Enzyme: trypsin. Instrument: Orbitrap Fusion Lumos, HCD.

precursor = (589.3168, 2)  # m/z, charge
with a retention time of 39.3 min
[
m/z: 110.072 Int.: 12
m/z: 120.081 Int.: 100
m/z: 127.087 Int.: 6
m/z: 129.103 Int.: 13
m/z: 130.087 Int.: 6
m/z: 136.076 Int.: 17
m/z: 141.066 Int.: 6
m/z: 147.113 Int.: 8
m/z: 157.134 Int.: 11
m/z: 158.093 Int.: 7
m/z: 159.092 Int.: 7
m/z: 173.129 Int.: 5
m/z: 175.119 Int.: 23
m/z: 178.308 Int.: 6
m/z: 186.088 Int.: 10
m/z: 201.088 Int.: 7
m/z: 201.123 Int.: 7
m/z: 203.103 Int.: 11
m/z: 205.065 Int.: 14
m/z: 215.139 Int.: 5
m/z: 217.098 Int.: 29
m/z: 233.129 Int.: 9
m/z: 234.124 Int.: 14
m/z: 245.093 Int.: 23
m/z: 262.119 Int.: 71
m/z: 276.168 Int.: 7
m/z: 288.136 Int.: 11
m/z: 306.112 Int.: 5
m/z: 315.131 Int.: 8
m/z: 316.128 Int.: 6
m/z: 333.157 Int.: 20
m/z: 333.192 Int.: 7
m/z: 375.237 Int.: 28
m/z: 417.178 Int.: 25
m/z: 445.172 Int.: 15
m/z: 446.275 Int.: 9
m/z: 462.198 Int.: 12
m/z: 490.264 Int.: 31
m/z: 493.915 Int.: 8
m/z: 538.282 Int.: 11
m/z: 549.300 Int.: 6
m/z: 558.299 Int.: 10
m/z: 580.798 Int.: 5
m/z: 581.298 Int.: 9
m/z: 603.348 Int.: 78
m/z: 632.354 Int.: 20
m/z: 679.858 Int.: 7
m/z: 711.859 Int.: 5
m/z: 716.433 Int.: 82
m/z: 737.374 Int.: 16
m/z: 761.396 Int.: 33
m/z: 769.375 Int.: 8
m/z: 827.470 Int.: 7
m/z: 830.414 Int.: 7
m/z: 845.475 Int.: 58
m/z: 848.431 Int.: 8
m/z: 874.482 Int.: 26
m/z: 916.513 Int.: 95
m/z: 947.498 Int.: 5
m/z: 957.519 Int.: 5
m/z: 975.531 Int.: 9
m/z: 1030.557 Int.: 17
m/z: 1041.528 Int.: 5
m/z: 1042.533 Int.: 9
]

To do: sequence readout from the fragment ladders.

The neutral mass is 1176.619 Da for the 2+ precursor at m/z 589.3168.

Starting from water plus a proton (19.018), the y series reads from the C-terminus:
y1 175.119: +156.101 = R
y2 276.168: +101.049 = T
y3 375.237: +99.069 = V
y4 490.264: +115.027 = D
y5 603.348: +113.084 = L/I
y6 716.433: +113.085 = L/I
y7 845.475: +129.042 = E
y8 916.513: +71.038 = A
y9 1030.557: +114.044 = N
From the end of the y ladder to the whole peptide (MH+): 147.07 = F

b series from the N-terminal end, starting value H+ (1.007):
b2 262.119: +261.112 = possibly F + N (order not shown)
b3 333.157: +71.038 = A
b4 462.198: +129.041 = E

Peptide matched to the spectrum: FNAEIIDVTR, computed mass 1176.614 Da. Telling L from I takes more than these masses.

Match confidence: firm, 99%
Labelled peaks: {"imm(F)": 120.081, "y8": 916.513, "y6": 716.433, "y5": 603.348, "b2": 262.119, "y7": 845.475, "y4": 490.264, "y3": 375.237, "b2-NH3": 245.093, "y1": 175.119, "b3": 333.157, "y9": 1030.557, "b4-NH3": 445.172, "a2": 234.124, "b4": 462.198, "internal NA": 186.088, "internal NAE": 315.131, "y1-NH3": 158.093, "internal VT": 201.123, "internal AE": 201.088, "y7-H2O": 827.470, "y2": 276.168, "b3-NH3": 316.128, "internal VT-CO": 173.129, "parent-NH3++": 580.798}